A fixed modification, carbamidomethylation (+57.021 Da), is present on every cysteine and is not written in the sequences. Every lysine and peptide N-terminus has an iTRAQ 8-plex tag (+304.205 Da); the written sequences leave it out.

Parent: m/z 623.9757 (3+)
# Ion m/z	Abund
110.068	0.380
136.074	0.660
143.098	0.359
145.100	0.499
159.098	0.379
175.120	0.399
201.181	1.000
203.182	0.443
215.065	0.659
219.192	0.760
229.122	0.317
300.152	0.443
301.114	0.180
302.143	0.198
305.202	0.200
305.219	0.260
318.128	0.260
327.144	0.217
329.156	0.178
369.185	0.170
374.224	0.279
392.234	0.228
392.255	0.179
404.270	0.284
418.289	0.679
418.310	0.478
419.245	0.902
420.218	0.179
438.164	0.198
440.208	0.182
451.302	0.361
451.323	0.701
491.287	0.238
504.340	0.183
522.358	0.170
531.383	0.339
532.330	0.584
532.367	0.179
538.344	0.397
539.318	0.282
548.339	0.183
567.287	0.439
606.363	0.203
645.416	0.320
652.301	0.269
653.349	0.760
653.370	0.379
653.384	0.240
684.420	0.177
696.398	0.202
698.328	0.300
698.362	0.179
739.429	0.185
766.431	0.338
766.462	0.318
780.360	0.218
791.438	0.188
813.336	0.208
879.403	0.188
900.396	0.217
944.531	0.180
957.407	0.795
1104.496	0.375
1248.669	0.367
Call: SFGGIFGSDMFSSAR
Confidence: high
Formula: C76[13C]7H124N21[15N]O25S; Calculated mass: 1868.9034 Da; Error: +1.0 ppm; Cleavages seen: 9 of 14; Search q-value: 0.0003; Residues whose order the peaks leave open: S1-F2, S8-D9, S12-A14
Peak labels: 175.12 y1, 420.22 y4, 539.32 b2, 567.29 y5, 653.35 b4, 698.33 y6, 766.43 b5, 900.40 y8, 957.41 y9, 1104.50 y10

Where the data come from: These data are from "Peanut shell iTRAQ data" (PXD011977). The analysed material came from Arachis hypogaea. Sample conditions: run type: fraction series; material: shell; extract: high-pH reversed-phase peptide fraction; itraq channels: mixed treatment conditions. Protease used: trypsin. The spectra were recorded on TripleTOF 5600.